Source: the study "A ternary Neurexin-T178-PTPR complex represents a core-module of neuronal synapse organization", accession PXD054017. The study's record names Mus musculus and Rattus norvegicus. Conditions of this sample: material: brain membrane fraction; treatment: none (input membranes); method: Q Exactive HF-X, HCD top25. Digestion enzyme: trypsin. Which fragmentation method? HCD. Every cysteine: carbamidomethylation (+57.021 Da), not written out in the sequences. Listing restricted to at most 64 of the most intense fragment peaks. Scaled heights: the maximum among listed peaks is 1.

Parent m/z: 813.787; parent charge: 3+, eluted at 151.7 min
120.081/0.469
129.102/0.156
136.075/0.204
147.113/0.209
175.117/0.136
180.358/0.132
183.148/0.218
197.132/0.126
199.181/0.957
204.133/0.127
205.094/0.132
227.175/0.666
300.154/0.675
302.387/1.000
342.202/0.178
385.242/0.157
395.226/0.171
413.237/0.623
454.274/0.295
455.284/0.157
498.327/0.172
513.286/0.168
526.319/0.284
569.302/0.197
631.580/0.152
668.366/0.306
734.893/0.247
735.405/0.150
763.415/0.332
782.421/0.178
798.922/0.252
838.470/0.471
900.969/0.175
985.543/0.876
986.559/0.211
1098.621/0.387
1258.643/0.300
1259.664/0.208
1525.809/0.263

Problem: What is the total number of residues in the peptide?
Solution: 23 amino acid residues.

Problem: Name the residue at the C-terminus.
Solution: K, lysine.

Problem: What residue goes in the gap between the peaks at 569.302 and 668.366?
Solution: The gap comes to 99.064. The residue that fits is valine (V), residue mass 99.068.

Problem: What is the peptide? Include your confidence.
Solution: ILADLLGFAGPLCIFGIVDHLGK, 99%

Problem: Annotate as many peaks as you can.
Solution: [(199.18, "a2"), (985.54, "y9"), (300.15, "internal-LAD"), (227.18, "b2"), (413.24, "b4"), (838.47, "y8"), (120.08, "imm(F)"), (1098.62, "y10"), (763.42, "y14^2+"), (668.37, "y6"), (1258.64, "y11"), (454.27, "y4"), (526.32, "b5"), (1525.81, "y14"), (798.92, "y15^2+"), (734.89, "y13^2+"), (986.56, "y9 isotope"), (147.11, "y1"), (1259.66, "y11 isotope"), (569.30, "y5"), (342.20, "internal-DLL"), (900.97, "y17^2+"), (498.33, "a5"), (395.23, "b4-18"), (385.24, "a4"), (455.28, "y4 isotope"), (129.10, "y1-18"), (735.41, "y13^2+ isotope"), (205.09, "internal-GF"), (204.13, "y2")]

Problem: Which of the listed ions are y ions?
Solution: y1, y2, y4, y5, y6, y8, y9, y10, y11, y13, y14, y15 and y17.

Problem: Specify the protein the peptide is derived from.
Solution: ATP-binding cassette sub-family C member 8 (Abcc8, Q09429, Rattus norvegicus), residues 307 to 329 (shared; other genes: 2).

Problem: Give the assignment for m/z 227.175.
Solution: The ion at m/z 227.175 is b2, corresponding to the first 2 residues (IL), charge 1+.